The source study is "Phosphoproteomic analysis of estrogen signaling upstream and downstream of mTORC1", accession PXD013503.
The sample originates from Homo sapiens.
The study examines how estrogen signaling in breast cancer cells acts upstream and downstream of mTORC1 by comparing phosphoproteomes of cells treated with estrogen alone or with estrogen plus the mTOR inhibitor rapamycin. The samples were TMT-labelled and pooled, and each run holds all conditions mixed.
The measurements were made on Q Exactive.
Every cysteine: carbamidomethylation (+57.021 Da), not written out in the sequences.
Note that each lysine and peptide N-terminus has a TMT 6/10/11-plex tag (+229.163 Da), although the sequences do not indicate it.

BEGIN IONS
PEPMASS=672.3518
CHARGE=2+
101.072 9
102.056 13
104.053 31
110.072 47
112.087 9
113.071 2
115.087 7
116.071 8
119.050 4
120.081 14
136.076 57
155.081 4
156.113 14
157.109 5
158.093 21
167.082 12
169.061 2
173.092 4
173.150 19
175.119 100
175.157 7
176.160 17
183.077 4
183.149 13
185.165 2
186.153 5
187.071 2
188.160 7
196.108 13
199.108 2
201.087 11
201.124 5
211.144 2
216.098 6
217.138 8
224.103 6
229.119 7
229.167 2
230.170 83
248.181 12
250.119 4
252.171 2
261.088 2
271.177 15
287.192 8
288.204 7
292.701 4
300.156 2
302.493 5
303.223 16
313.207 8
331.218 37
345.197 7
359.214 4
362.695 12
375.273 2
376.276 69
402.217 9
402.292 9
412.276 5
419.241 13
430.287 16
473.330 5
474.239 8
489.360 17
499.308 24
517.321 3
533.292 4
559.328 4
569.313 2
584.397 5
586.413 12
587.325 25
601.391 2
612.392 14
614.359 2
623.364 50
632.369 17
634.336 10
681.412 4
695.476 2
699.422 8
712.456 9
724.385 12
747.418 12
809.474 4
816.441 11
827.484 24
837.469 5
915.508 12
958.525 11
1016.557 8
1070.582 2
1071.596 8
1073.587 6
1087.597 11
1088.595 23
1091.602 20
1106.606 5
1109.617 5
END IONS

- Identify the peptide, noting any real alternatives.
  TVS(+79.97)LSQMLR (0.98)

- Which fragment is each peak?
  m/z 175.119: y1
m/z 288.204: y2
m/z 419.241: y3
m/z 634.336: y5
m/z 747.418: y6
m/z 331.218: b1
m/z 430.287: b2
m/z 157.109: y1-H2O
m/z 158.093: y1-NH3
m/z 271.177: y2-NH3
m/z 402.217: y3-NH3
m/z 816.441: y7-H3PO4
m/z 915.508: y8-H3PO4
m/z 412.276: b2-H2O
m/z 499.308: b3-H3PO4
m/z 612.392: b4-H3PO4
m/z 699.422: b5-H3PO4
m/z 827.484: b6-H3PO4
m/z 958.525: b7-H3PO4
m/z 303.223: a1
m/z 402.292: a2
m/z 623.364: precursor-H3PO4²⁺
m/z 101.072: Imm-Q
m/z 104.053: Imm-M
m/z 112.087: Imm-R-NH3
m/z 230.170: cleaved tag

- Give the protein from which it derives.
  Protein NOXP20 (FAM114A1, Q8IWE2), residues 259 to 267.